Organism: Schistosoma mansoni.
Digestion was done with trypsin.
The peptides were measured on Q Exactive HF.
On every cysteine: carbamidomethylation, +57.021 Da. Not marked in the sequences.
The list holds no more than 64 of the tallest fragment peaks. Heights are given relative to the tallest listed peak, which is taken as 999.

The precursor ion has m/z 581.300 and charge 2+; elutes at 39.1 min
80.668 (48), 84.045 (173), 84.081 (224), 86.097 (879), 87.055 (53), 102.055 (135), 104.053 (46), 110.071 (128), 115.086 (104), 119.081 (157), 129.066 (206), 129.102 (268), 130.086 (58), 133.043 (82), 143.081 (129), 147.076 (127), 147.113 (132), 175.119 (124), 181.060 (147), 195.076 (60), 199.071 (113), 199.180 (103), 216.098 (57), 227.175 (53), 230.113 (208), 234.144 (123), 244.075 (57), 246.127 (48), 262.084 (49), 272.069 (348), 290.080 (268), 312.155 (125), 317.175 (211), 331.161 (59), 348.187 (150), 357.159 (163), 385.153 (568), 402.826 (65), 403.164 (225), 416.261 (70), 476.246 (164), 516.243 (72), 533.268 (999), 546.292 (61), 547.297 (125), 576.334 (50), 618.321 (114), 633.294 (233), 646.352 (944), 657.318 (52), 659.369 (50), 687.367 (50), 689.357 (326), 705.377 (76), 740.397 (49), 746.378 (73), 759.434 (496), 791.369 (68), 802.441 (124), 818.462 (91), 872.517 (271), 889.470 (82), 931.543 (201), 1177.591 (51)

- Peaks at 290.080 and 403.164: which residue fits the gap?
  The spacing of 113.084 matches leucine or isoleucine (L/I), whose residue mass is 113.084.

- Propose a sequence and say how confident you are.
  ECLLIGGANSK (0.99)

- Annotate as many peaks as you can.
  84.045  E-H2O immonium
84.081  K-NH3 immonium
86.097  L/I immonium
87.055  N immonium
102.055  a1
129.066  int. GA
129.102  y1-H2O
130.086  y1-NH3
133.043  C(cam) immonium
147.113  y1
199.180  int. LL-CO
227.175  int. LL
230.113  y5-NH3 2+
234.144  y2
262.084  a2
272.069  b2-H2O
290.080  b2
331.161  y3-NH3
348.187  y3
385.153  b3-H2O
403.164  b3
476.246  y5
516.243  b4
533.268  y6
646.352  y7
759.434  y8
872.517  y9